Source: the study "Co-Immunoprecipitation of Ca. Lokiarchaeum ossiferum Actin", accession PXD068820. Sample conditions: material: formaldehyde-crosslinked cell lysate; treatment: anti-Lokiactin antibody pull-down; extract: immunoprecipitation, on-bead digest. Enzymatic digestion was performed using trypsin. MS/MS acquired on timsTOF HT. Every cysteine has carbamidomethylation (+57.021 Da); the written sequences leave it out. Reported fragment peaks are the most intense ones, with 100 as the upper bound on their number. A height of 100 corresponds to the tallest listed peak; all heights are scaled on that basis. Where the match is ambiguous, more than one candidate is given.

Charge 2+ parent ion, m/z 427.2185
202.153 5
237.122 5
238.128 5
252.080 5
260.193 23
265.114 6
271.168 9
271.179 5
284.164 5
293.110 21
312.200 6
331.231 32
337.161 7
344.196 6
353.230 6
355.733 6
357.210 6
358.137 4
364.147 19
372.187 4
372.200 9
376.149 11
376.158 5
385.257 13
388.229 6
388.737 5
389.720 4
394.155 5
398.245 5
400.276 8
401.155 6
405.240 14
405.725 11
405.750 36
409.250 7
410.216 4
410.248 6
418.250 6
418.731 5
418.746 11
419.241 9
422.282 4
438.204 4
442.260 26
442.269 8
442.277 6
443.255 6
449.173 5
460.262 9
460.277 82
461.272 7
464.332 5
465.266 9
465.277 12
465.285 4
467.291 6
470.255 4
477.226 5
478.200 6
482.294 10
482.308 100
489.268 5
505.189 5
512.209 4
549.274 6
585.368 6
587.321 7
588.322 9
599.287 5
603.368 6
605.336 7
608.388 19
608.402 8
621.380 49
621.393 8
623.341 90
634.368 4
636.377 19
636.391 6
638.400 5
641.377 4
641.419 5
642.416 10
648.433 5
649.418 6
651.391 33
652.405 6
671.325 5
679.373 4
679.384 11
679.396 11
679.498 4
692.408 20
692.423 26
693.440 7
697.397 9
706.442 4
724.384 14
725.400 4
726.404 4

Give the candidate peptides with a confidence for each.
ETYEAIK (95%)

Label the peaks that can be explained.
* 260.193 = y2
* 331.231 = y3
* 364.147 = internal YEA
* 376.149 = b3-H2O
* 394.155 = b3
* 442.269 = y4-H2O
* 443.255 = y4-NH3
* 460.277 = y4
* 505.189 = b4-H2O
* 605.336 = y5-H2O
* 623.341 = y5
* 724.384 = y6

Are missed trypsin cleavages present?
No.